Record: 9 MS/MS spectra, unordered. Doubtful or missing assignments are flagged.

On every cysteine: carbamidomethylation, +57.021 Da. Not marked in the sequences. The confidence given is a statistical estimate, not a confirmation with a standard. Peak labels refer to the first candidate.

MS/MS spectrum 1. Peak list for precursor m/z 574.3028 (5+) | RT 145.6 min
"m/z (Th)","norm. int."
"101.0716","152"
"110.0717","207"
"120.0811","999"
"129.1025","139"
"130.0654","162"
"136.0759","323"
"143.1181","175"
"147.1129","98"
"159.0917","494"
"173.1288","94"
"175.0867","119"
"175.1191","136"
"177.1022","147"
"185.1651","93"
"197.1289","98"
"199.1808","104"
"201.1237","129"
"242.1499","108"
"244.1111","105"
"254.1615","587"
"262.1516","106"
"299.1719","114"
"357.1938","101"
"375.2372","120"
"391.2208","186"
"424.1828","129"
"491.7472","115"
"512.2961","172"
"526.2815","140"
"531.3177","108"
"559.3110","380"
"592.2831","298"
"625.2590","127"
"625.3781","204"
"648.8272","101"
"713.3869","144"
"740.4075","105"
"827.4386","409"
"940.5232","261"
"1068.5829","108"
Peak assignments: 101.0716 Q immonium, 110.0717 H immonium, 120.0811 F immonium, 159.0917 W immonium, 173.1288 internal IS-CO, 175.1191 y1, 201.1237 internal IS, 242.1499 internal LQ, 254.1615 b2, 262.1516 y2, 299.1719 internal GLQ, 357.1938 b7^2+, 375.2372 y3, 391.2208 b3, 424.1828 internal PGPGD, 491.7472 b10^2+, 512.2961 y4, 526.2815 y9-NH3^2+, 531.3177 a5, 559.3110 b5, 592.2831 b12^2+, 625.3781 y5, 648.8272 b13^2+, 713.3869 b7, 740.4075 y6, 827.4386 y7, 940.5232 y8, 1068.5829 y9
Best match: RPHPAPGPGDSNIFWGLQISDIHLSR
How sure: confident, 99%
Competing matches: none
Species: Homo sapiens
Measured neutral mass: 2866.478 Da

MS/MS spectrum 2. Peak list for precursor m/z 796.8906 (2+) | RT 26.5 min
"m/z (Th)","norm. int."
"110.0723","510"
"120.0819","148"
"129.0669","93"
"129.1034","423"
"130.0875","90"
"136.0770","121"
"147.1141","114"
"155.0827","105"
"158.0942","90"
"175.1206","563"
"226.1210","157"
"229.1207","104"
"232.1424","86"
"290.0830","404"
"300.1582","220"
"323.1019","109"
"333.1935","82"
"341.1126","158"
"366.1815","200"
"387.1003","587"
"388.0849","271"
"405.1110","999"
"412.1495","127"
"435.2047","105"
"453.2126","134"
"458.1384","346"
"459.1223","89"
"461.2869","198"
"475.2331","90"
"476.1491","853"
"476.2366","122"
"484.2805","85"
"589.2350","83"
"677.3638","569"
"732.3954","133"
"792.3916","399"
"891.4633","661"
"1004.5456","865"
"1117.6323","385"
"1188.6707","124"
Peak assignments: 158.0942 y1-NH3, 175.1206 y1, 232.1424 y2, 290.0830 b2, 300.1582 internal DAI, 333.1935 y3, 387.1003 b3-H2O, 388.0849 b3-NH3, 405.1110 b3, 458.1384 b4-H2O, 459.1223 b4-NH3, 461.2869 y4, 476.1491 b4, 589.2350 b5, 677.3638 y6, 792.3916 y7, 891.4633 y8, 1004.5456 y9, 1117.6323 y10, 1188.6707 y11
Best match: [Carbamyl]-N[Deamidated]MDAIIVDSEKTGR
How sure: confident, 99%
Competing matches: none
Species: Homo sapiens
Measured neutral mass: 1591.767 Da

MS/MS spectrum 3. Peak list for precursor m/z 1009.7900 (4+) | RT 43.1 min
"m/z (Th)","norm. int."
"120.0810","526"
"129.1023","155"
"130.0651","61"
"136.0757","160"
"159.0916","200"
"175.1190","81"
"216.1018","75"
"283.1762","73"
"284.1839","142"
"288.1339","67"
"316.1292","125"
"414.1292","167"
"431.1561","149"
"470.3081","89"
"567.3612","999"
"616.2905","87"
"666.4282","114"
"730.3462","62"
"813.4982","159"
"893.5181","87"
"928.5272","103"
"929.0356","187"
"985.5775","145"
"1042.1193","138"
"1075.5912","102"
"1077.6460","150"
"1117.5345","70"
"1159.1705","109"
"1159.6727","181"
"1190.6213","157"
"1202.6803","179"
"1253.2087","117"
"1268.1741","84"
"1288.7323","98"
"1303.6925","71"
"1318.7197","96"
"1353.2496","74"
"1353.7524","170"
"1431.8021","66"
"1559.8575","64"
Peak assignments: 120.0810 F immonium, 136.0757 Y immonium, 159.0916 W immonium, 175.1190 y1, 283.1762 internal PGK, 284.1839 y5^2+, 288.1339 a2, 316.1292 b2, 431.1561 b3, 470.3081 y4, 567.3612 y5, 616.2905 b10^2+, 666.4282 y6, 730.3462 b12^2+, 813.4982 y7, 893.5181 y15^2+, 928.5272 y8, 929.0356 y16^2+, 985.5775 y17^2+, 1042.1193 y18^2+, 1075.5912 y9, 1077.6460 y19^2+, 1117.5345 b9, 1159.1705 y20^2+, 1159.6727 y20^2+ M+1, 1190.6213 y10, 1202.6803 y21^2+, 1253.2087 y22^2+, 1288.7323 y23^2+, 1318.7197 y11, 1353.2496 y24^2+, 1353.7524 y24^2+ M+1, 1431.8021 y12, 1559.8575 y13
Best match: WEDPGKQLYNVEATSYALLALLQLKDFDFVPPVVR selected as M+1
How sure: fairly confident, 90%
Competing matches: none
Species: Homo sapiens
Measured neutral mass: 4035.131 Da (M+1 peak)

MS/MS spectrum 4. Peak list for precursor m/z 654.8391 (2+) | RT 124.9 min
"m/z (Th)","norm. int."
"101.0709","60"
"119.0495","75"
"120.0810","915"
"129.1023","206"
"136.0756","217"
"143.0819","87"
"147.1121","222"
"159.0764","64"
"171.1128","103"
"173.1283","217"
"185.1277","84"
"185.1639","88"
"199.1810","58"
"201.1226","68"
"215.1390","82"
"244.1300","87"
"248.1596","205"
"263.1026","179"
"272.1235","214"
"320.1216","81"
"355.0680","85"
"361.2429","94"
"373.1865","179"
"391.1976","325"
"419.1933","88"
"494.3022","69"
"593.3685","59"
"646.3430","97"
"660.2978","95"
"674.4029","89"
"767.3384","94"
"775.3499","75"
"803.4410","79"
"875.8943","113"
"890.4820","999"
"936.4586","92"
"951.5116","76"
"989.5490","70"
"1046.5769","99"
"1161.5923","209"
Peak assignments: 120.0810 F immonium, 129.1023 y1-H2O, 147.1121 y1, 215.1390 internal LT, 244.1300 internal GVS, 248.1596 y2, 263.1026 b2, 272.1235 internal N[Deamidated]GV, 320.1216 b3, 361.2429 y3, 391.1976 a4, 419.1933 b4, 674.4029 y6, 803.4410 y7, 890.4820 y8, 989.5490 y9, 1046.5769 y10, 1161.5923 y11
Best match: FN[Deamidated]GVSEAELLTK
How sure: confident, 99%
Competing matches: none
Species: Homo sapiens
Measured neutral mass: 1307.664 Da

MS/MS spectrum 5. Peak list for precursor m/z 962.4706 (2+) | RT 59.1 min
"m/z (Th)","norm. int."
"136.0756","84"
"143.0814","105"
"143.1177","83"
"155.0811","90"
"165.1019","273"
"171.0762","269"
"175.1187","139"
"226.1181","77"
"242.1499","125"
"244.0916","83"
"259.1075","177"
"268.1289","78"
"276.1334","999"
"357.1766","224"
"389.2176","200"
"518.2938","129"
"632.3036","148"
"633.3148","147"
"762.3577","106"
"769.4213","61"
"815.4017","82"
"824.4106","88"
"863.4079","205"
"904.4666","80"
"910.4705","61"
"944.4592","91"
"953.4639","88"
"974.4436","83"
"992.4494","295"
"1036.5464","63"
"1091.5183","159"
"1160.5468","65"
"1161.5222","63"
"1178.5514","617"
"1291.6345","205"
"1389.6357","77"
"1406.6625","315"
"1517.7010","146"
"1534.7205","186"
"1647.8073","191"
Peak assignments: 242.1499 internal QI, 244.0916 internal QD, 259.1075 b2-NH3, 276.1334 b2, 357.1766 internal IQD, 389.2176 b3, 518.2938 y4, 632.3036 b5, 633.3148 y5, 762.3577 y6, 863.4079 y7, 953.4639 p-NH3^2+, 974.4436 y8-H2O, 992.4494 y8, 1091.5183 y9, 1160.5468 y10-H2O, 1161.5222 y10-NH3, 1178.5514 y10, 1291.6345 y11, 1389.6357 y12-NH3, 1406.6625 y12, 1517.7010 y13-NH3, 1534.7205 y13
Best match: FQIQDISVETEDNKEK selected as M+1
How sure: fairly confident, 90%
Competing matches: none
Measured neutral mass: 1922.927 Da (M+1 peak)

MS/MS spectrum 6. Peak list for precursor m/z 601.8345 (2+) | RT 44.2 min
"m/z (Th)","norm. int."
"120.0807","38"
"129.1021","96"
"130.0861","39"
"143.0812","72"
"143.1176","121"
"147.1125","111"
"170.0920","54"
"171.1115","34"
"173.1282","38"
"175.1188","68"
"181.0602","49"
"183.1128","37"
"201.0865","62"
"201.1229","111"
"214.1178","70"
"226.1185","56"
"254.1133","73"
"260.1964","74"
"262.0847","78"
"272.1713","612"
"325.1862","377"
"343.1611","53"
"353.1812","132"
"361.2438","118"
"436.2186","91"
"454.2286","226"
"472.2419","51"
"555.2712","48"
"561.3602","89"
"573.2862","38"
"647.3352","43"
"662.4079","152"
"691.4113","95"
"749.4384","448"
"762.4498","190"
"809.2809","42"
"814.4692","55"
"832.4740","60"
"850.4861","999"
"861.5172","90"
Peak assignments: 129.1021 y1-H2O, 130.0861 y1-NH3, 143.0812 internal AA, 143.1176 internal AV-CO, 147.1125 y1, 171.1115 internal AV, 173.1282 internal VT-CO, 183.1128 internal VT-H2O, 201.1229 internal VT, 226.1185 a3, 254.1133 b3, 260.1964 y2, 325.1862 a4, 353.1812 b4, 361.2438 y3, 436.2186 b5-H2O, 454.2286 b5, 561.3602 y5, 662.4079 y6, 749.4384 y7, 832.4740 y8-H2O, 850.4861 y8
Best match: [Gln->pyro-Glu]-QAAVTSTSLTIK
How sure: confident, 99%
Competing matches: none
Species: Homo sapiens
Measured neutral mass: 1201.654 Da

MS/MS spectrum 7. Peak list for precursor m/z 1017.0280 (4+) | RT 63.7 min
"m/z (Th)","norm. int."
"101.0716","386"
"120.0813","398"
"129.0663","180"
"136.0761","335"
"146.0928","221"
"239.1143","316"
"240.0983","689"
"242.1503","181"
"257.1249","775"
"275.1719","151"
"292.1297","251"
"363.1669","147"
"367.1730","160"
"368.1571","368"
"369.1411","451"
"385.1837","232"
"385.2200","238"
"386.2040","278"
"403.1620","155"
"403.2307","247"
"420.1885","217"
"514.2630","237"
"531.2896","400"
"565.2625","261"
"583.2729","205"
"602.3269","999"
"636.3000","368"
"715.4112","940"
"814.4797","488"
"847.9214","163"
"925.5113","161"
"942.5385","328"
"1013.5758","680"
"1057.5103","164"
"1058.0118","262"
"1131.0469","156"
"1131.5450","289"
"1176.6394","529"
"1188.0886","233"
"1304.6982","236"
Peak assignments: 101.0716 a1, 120.0813 F immonium, 136.0761 Y immonium, 239.1143 b2-H2O, 240.0983 b2-NH3, 242.1503 internal LQ, 257.1249 b2, 275.1719 y2, 292.1297 internal YQ, 363.1669 internal QYA, 368.1571 b3-H2O, 369.1411 b3-NH3, 385.1837 internal QQQ, 385.2200 y3-H2O, 386.2040 y3-NH3, 403.2307 y3, 420.1885 internal QYQ, 514.2630 y4-NH3, 531.2896 y4, 583.2729 b5-NH3, 602.3269 y5, 715.4112 y6, 814.4797 y7, 847.9214 b14-H2O^2+, 925.5113 y8-NH3, 942.5385 y8, 1013.5758 y9, 1058.0118 b17-NH3^2+, 1131.0469 b18-H2O^2+, 1131.5450 b18-NH3^2+, 1176.6394 y10, 1188.0886 b19-NH3^2+, 1304.6982 y11
Best match: QQELTALYQMQHLQYQQFLIQQQYAQVLAQQQK
How sure: fairly confident, 90%
Competing matches: none
Species: Homo sapiens
Measured neutral mass: 4064.083 Da

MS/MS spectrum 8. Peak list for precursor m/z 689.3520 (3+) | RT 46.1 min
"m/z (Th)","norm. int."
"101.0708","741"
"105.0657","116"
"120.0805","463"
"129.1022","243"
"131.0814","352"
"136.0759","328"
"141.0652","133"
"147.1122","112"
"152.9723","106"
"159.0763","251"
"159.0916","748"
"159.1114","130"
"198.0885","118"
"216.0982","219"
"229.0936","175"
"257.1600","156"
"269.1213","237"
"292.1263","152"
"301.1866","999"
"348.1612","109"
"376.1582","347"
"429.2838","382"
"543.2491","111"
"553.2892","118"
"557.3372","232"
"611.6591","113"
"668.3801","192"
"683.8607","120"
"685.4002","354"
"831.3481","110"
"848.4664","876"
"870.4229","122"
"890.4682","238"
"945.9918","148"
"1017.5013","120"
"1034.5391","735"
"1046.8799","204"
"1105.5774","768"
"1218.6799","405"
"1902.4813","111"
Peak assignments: 101.0708 Q immonium, 129.1022 y1-H2O, 131.0814 a2, 136.0759 Y immonium, 141.0652 b2-H2O, 147.1122 y1, 159.0763 b2, 159.0916 W immonium, 198.0885 internal SQ-H2O, 216.0982 internal SQ, 257.1600 internal QK, 269.1213 b3-H2O, 292.1263 internal YQ, 301.1866 y3, 429.2838 y4, 553.2892 y9^2+, 557.3372 y5, 668.3801 y6-NH3, 685.4002 y6, 848.4664 y7, 1017.5013 y8-NH3, 1034.5391 y8, 1105.5774 y9, 1218.6799 y10
Best match: ASQSISSWLAWYQQKPGK selected as M+1
How sure: fairly confident, 90%
Competing matches: none
Species: Homo sapiens
Measured neutral mass: 2065.034 Da (M+1 peak)

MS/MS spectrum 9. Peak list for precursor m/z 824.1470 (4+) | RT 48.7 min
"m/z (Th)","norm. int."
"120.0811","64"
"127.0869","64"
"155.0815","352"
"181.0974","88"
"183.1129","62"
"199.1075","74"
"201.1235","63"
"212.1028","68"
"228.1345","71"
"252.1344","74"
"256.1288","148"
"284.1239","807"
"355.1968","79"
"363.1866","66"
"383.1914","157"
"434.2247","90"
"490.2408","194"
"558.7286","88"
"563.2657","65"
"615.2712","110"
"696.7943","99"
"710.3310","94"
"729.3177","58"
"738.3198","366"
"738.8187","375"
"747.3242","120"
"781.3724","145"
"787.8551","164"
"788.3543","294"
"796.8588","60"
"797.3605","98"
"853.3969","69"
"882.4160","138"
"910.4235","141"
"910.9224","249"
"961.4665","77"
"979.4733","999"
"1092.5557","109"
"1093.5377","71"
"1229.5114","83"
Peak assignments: 120.0811 F immonium, 127.0869 internal PG-CO, 155.0815 internal PG, 181.0974 internal PT-H2O, 183.1129 internal TV-H2O, 199.1075 internal PT, 201.1235 internal TV, 212.1028 internal NP, 228.1345 internal LN, 284.1239 internal PGE, 363.1866 y3, 383.1914 internal PGEV, 434.2247 y4, 490.2408 y9^2+, 558.7286 b10^2+, 563.2657 y5, 615.2712 b11^2+, 696.7943 b12^2+, 710.3310 y6, 738.3198 b13-H2O^2+, 738.8187 b13-NH3^2+, 747.3242 b13^2+, 781.3724 y7, 787.8551 b14-H2O^2+, 788.3543 b14-NH3^2+, 796.8588 b14^2+, 797.3605 b14^2+ M+1, 853.3969 b15^2+, 882.4160 y8, 910.4235 b16^2+, 910.9224 b16^2+ M+1, 961.4665 y9-H2O, 979.4733 y9, 1092.5557 y10, 1229.5114 b11
Best match: PSSSVM[Oxidation]NMHEIYTVLNPGEVLPTAFEASEK
How sure: tentative, 60%
Competing matches: PSSSVMNM[Oxidation]HEIYTVLNPGEVLPTAFEASEK - tentative, 40%
Species: Homo sapiens
Measured neutral mass: 3292.559 Da

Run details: organism=Homo sapiens. Digestion enzyme: trypsin. Fragment ions were generated by HCD.